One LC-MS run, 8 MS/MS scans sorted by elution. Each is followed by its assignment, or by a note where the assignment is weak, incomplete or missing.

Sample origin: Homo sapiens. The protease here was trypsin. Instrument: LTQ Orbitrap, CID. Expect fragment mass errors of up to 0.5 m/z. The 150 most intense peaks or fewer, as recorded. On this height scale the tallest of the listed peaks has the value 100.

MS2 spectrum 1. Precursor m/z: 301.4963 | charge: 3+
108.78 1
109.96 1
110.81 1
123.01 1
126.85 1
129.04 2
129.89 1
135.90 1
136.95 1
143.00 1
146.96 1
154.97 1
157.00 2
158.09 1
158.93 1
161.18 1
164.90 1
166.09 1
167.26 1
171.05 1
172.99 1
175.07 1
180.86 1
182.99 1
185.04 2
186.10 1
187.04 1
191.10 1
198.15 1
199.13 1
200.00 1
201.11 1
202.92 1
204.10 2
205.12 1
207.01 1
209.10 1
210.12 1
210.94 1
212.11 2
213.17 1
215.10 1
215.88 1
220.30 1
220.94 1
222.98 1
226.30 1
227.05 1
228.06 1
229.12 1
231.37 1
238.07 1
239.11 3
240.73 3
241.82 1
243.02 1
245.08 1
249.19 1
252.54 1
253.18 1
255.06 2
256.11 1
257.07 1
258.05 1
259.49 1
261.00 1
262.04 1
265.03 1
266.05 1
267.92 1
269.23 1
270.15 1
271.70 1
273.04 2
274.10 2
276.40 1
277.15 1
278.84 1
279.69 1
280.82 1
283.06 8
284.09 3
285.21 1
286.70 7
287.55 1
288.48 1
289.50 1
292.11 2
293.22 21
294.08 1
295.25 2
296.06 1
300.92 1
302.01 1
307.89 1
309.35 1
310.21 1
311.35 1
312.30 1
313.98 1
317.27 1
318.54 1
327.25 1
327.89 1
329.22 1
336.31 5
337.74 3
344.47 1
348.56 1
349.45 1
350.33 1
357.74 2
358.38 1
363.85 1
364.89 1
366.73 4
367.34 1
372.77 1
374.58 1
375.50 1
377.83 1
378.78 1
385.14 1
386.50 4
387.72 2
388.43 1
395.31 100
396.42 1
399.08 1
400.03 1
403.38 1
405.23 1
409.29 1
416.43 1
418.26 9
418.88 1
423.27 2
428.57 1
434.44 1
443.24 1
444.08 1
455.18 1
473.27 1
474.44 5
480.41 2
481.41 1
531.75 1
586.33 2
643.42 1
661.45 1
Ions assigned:
240.73,y4++
337.74,y5++
293.22,b4++
395.31,y6++ or a3
Shortlist:
- IDH(cam)YLGK 0.65
- (cam)-IDHYLGK 0.05
The fragments leave the site open.

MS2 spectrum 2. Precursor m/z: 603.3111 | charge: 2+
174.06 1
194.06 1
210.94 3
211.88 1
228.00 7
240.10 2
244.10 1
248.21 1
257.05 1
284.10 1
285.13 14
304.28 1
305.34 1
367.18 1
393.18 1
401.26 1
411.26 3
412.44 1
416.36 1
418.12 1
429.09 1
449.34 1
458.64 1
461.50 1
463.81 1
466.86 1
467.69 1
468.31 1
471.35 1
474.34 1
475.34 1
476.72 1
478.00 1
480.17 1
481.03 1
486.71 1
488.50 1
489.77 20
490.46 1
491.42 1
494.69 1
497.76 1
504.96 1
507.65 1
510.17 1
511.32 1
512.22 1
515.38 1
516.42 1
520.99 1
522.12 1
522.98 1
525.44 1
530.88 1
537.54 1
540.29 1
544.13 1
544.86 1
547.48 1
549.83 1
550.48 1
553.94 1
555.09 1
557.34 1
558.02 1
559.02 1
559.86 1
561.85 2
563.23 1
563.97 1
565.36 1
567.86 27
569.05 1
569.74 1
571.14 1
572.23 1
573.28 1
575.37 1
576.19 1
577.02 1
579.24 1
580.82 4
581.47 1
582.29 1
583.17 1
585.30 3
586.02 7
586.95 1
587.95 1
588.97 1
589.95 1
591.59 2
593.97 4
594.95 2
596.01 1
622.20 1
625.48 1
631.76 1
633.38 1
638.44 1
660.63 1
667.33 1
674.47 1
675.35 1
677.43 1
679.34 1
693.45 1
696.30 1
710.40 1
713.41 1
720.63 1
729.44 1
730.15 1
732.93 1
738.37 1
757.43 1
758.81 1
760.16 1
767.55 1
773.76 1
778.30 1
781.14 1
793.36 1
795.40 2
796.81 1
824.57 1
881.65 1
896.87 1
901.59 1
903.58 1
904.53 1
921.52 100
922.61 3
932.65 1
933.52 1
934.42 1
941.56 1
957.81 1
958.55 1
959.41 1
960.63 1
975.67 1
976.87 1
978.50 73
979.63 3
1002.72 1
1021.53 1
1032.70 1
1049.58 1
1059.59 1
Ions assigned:
978.50,y8
489.77,y8++
228.00,b2
979.63,y8 isotope
Shortlist:
- VQPNE(cam)AVYTK 0.30

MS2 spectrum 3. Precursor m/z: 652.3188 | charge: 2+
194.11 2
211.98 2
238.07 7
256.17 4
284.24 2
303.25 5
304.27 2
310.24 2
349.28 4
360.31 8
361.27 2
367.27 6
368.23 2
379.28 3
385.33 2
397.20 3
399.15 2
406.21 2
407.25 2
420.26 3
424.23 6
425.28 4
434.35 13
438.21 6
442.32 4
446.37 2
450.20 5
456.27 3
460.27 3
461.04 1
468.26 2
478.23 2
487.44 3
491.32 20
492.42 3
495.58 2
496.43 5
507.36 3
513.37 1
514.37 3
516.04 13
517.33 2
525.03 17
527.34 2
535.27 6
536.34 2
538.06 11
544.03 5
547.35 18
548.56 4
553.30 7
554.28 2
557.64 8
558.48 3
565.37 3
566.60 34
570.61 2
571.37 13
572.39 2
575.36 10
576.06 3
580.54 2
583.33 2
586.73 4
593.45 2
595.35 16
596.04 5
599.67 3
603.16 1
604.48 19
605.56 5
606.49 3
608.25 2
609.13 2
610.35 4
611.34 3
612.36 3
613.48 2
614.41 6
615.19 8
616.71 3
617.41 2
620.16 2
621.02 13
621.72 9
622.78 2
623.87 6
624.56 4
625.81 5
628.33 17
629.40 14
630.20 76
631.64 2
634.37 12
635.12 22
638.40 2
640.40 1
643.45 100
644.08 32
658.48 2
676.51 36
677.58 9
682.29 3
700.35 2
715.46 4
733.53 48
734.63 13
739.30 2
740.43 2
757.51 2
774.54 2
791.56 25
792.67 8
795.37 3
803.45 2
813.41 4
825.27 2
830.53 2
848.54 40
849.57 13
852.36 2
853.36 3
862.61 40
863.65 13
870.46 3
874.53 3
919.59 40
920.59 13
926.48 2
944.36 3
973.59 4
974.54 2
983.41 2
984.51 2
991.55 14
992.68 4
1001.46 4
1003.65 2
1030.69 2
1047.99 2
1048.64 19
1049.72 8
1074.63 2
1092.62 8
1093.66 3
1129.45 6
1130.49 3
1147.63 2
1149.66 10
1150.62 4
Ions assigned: nothing assigned
Shortlist: not identified

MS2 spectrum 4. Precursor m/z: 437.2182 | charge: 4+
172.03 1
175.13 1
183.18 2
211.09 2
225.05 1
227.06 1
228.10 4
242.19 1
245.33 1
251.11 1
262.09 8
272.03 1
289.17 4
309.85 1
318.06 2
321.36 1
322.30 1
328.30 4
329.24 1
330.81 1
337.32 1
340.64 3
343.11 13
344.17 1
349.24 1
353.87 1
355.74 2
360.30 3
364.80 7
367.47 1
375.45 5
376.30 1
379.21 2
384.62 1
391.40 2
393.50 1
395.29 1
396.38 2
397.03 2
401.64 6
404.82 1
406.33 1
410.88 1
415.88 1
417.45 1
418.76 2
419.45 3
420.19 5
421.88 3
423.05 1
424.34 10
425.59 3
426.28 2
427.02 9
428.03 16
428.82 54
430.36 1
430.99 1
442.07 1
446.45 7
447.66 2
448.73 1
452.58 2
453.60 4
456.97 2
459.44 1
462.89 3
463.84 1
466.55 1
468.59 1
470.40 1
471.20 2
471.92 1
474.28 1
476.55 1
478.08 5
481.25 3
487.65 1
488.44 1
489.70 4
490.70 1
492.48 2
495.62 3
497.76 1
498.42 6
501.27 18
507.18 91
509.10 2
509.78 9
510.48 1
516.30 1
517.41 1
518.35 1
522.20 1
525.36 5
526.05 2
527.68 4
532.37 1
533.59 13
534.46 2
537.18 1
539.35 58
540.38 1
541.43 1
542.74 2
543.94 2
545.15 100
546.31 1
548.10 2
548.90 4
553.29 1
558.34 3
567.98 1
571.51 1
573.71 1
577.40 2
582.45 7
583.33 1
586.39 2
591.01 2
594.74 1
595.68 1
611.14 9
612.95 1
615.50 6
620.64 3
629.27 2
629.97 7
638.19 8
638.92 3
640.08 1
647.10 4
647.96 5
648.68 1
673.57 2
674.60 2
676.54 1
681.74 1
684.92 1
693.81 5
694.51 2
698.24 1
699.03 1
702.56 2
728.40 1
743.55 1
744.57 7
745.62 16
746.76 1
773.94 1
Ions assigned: nothing assigned
Shortlist: not identified

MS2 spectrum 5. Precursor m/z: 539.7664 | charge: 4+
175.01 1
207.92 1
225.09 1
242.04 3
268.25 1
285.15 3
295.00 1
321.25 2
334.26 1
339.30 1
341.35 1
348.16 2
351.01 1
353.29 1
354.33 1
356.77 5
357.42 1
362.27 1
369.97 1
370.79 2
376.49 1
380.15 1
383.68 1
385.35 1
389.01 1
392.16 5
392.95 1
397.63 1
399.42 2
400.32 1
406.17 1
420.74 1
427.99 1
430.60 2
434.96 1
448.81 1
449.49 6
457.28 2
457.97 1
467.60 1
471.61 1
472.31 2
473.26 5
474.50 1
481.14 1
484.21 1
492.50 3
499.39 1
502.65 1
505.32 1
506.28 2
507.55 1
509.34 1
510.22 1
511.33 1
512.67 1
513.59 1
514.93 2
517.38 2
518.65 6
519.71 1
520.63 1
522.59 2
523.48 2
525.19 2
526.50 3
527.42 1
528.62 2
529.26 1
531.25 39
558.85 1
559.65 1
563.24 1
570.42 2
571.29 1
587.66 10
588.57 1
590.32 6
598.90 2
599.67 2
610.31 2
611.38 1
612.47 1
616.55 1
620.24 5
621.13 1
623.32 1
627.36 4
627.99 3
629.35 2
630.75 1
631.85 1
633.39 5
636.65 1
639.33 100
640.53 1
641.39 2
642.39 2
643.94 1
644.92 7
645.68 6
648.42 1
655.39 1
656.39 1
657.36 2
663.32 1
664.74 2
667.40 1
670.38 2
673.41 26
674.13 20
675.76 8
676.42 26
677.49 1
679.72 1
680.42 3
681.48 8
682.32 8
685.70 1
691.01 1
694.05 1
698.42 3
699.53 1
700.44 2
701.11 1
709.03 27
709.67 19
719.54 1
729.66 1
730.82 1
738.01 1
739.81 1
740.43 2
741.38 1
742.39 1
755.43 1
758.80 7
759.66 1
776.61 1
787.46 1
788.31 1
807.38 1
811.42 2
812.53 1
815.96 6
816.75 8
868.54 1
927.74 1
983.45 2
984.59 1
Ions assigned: nothing assigned
Shortlist: none found

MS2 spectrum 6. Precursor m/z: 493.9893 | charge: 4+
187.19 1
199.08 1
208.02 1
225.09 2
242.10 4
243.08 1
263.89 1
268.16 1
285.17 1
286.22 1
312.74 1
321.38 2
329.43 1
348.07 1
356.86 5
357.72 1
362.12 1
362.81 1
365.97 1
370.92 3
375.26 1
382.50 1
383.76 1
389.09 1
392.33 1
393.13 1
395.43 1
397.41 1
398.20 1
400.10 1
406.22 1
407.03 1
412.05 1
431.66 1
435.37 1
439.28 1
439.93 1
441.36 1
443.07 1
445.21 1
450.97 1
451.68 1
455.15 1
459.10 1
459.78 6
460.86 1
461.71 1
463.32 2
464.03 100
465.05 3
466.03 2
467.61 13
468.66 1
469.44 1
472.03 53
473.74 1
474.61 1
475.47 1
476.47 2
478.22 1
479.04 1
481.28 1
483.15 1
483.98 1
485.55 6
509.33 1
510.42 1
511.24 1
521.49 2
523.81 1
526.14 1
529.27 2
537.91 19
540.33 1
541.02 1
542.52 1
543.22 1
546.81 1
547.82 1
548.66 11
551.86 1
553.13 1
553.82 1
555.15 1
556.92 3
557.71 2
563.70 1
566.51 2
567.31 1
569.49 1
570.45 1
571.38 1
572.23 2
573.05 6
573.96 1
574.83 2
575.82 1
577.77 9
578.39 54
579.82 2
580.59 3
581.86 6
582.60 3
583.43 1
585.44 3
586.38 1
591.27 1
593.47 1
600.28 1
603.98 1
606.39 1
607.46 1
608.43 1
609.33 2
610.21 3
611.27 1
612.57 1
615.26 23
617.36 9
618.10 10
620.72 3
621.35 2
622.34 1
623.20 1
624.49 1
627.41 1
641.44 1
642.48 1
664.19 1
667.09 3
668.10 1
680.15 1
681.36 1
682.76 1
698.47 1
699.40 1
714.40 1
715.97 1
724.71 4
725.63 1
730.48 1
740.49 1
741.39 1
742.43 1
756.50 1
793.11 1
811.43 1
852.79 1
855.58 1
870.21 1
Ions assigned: nothing assigned
Shortlist: unassigned

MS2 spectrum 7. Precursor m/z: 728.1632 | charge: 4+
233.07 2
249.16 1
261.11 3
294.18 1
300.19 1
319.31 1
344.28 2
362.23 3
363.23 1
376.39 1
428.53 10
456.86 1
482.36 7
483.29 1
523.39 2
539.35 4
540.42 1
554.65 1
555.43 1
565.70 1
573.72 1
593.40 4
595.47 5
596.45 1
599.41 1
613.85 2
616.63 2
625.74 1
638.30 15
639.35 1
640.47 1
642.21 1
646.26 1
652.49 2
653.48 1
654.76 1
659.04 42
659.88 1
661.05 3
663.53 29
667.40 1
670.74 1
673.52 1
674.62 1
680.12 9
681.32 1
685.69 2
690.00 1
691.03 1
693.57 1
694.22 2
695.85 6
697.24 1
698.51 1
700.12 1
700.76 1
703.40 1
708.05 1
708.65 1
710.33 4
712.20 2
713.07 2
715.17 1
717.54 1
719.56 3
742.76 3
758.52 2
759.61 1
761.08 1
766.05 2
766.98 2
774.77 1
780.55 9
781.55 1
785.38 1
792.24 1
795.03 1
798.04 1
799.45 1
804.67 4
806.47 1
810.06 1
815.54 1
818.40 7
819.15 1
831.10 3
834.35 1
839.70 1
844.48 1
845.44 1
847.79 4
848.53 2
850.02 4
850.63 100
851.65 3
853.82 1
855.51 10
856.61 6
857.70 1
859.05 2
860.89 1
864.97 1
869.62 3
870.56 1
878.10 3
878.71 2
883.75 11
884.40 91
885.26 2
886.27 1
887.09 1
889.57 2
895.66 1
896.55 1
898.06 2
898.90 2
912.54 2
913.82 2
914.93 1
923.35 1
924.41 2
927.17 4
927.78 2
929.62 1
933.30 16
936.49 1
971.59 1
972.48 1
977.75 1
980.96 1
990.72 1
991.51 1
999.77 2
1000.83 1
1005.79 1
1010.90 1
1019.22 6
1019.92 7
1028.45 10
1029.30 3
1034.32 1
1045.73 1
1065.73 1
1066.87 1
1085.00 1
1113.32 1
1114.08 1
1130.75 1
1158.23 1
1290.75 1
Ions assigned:
482.36,y4
595.47,y5
855.51,y7
428.53,y7++
710.33,y12++
831.10,y14++
780.55,y19+++
933.30,y23+++
261.11,b2
362.23,b3
1028.45,b17++
883.75,b22+++
344.28,b3-H2O
1019.22,b17-H2O++
363.23,b3 isotope
483.29,y4 isotope
596.45,y5 isotope
856.61,y7 isotope
Shortlist:
- IFTPLLH(cam)QIELEKPKPIPYIYGSR 0.35
- IFTPLLHQIE(cam)LEKPKPIPYIYGSR 0.20
- IFTPLLHQIELEKPK(cam)PIPYIYGSR 0.05
The fragments leave the site open.

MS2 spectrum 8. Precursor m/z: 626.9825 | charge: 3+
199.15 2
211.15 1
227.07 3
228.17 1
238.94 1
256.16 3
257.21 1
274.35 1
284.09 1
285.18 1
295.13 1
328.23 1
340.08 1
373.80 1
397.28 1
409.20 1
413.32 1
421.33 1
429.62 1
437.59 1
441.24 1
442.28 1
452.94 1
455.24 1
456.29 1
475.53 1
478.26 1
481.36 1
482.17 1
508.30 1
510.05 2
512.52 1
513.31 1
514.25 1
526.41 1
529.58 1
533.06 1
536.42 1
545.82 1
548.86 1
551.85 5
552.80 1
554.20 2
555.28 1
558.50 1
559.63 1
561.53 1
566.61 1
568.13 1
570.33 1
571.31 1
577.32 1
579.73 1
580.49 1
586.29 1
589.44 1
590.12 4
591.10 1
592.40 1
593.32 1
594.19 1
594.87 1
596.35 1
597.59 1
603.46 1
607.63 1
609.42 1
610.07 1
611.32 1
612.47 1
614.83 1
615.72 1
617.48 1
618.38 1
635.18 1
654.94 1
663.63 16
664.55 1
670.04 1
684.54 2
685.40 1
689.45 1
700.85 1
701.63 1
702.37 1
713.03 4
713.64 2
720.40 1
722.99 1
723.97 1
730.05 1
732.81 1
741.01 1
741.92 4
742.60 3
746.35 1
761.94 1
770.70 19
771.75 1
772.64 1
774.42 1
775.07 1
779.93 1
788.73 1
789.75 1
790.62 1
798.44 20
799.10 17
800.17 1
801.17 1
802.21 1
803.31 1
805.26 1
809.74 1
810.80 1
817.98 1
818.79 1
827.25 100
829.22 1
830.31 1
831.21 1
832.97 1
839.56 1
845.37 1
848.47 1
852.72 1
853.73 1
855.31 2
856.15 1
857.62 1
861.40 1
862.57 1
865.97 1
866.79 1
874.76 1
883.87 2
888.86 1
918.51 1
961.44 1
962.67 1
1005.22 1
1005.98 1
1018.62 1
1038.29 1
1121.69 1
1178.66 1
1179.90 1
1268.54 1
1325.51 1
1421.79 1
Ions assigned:
590.12,y9++
663.63,y10++
713.03,y11++
770.70,y12++
827.25,y13++
551.85,y13+++
883.87,y14++
227.07,b2
256.16,y2-H2O
Shortlist:
- LILDVFC(cam)GSQMH(cam)FVR 0.40
- LILDVFC(cam)GSQM(cam)HFVR 0.30
The fragments leave the site open.